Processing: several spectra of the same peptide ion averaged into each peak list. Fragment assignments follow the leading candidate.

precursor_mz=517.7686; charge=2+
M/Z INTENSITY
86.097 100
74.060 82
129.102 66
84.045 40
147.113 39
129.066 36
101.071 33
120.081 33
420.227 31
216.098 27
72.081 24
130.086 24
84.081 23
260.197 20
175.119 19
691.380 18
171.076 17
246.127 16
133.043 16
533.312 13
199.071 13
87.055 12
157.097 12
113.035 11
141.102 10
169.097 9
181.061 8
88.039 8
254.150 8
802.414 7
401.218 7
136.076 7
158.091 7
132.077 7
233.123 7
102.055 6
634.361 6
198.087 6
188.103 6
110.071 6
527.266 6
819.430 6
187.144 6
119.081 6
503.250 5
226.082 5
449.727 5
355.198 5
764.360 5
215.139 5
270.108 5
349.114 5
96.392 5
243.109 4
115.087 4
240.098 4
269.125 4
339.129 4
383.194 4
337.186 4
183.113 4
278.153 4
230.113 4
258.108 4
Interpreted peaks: 74.060 = a1, 84.045 = immonium Q-NH3, 84.081 = immonium K-NH3, 86.097 = immonium L/I, 87.055 = immonium N, 101.071 = immonium Q, 129.102 = y1-H2O, 130.086 = y1-NH3, 133.043 = immonium C(cam), 147.113 = y1, 187.144 = int TL-CO, 188.103 = a2, 198.087 = b2-H2O, 199.071 = b2-NH3, 215.139 = int TL, 216.098 = b2, 243.109 = int NQ, 260.197 = y2, 337.186 = y6-H2O 2+, 401.218 = y7-H2O 2+, 420.227 = y3, 533.312 = y4, 634.361 = y5, 691.380 = y6, 802.414 = y7-NH3
Best hit: TNQGTLC[+57.0215]LK (0.99)
Mods: carbamidomethylation on C7
Matched intensity: 64%
Bond coverage: 7 of 8
Protein: Formate dehydrogenase H (fdhF, P07658)
Protein positions: 36-44
Species: Escherichia coli
Residues the ladder does not order: T1-N2

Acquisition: The material is from Escherichia coli. The method of fragmentation was HCD.